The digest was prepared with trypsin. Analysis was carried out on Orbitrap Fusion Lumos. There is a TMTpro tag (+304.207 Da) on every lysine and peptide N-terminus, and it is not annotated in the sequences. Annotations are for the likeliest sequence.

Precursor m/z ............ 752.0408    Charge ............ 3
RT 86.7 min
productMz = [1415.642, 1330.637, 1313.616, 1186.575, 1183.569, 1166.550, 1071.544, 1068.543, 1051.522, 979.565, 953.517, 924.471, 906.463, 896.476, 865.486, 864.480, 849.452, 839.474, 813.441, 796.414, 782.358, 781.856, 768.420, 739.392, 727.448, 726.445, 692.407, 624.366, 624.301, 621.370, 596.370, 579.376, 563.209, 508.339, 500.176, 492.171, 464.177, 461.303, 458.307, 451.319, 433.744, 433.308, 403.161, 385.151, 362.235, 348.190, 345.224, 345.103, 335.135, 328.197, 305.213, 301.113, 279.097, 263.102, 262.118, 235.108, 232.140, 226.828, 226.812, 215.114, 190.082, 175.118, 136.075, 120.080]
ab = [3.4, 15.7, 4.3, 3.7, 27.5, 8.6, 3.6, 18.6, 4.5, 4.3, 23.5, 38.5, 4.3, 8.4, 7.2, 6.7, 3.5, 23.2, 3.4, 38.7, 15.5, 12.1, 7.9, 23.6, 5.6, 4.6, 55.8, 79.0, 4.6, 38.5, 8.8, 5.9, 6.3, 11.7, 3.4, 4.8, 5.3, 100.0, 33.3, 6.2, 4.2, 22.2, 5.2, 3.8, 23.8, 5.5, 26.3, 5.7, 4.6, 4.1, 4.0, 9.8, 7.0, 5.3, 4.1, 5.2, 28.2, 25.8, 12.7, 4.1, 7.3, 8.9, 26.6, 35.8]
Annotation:
immonium F: 120.080
immonium Y: 136.075
y1: 175.118
y2-NH3: 215.114
y2: 232.140
AY internal: 235.108
NF internal: 262.118
FD internal: 263.102
YN(deam) internal: 279.097
N(deam)GQ internal: 301.113
cleaved tag: 305.213
y3-NH3: 328.197
DDN internal: 345.103
y3: 345.224
AYL internal: 348.190
b1: 362.235
a2: 433.308
y4: 458.307
b2: 461.303
YN(deam)GQ internal: 464.177
FDDN internal: 492.171
a3: 596.370
y5: 621.370
b3: 624.366
y6: 692.407
b4: 739.392
a5: 768.420
b5: 796.414
y7: 839.474
a6: 896.476
b6-H2O: 906.463
b6: 924.471
y8: 953.517
y9-NH3: 1051.522
y9: 1068.543
b7: 1071.544
y10-NH3: 1166.550
y10: 1183.569
b8: 1186.575
y11-NH3: 1313.616
y11: 1330.637
b10: 1415.642
Likeliest peptide: GVYN(deam)GQFDDNFAYLLGR
Chance of being right: 99%
Alternative assignments: none
Calculated monoisotopic mass: 2253.1027 Da; Precursor error: -0.9 ppm; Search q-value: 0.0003; Protein match: Pmm protein (pmm, Q6MRQ8); Location: 14-30; Order not shown by the fragments: none